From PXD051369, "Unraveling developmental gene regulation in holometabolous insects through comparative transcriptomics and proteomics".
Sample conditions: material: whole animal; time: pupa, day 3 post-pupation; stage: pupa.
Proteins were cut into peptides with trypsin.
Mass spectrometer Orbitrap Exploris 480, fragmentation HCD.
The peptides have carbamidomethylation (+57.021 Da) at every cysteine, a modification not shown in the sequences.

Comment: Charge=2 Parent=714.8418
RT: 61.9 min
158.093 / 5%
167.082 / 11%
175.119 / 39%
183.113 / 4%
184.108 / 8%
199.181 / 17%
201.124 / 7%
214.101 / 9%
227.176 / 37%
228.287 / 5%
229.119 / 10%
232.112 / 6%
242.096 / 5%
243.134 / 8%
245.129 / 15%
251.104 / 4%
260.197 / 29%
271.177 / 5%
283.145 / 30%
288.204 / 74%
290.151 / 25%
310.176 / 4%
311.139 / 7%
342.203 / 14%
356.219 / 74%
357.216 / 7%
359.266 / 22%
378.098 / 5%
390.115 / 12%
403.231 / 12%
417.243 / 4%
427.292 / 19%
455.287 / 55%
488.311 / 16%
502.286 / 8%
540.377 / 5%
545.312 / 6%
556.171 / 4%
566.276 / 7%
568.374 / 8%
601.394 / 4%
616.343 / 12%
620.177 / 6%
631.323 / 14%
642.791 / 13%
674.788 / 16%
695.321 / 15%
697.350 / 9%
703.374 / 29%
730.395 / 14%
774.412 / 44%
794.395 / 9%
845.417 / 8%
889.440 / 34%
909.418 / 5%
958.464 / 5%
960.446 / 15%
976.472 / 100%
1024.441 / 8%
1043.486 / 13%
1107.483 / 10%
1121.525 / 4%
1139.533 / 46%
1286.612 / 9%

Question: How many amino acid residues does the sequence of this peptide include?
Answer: Its length is 13 residues.

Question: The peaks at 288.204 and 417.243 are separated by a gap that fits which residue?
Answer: The gap is 129.039, which matches glutamate (E), residue mass 129.043.

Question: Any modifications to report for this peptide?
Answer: No, there is none to report.

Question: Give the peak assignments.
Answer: 175.119 is y1 +R; 288.204 is y2 +L; 417.243 is y3 +E; 616.343 is y5 +AQ; 703.374 is y6 +S; 774.412 is y7 +A; 889.440 is y8 +D; 976.472 is y9 +S; 1139.533 is y10 +Y; 1286.612 is y11 +F; 290.151 is b3 +AAF; 158.093 is y1-NH3; 271.177 is y2-NH3; 958.464 is y9-H2O; 1121.525 is y10-H2O; 243.134 is internal EL; 251.104 is internal YS; 283.145 is internal FY-CO; 311.139 is internal FY

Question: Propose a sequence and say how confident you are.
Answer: AAFYSDASAQELR (0.99)

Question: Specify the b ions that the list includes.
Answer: b3.

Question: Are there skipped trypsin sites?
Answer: None present.

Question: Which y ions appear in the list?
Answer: y1, y2, y3, y5, y6, y7, y8, y9, y10 and y11.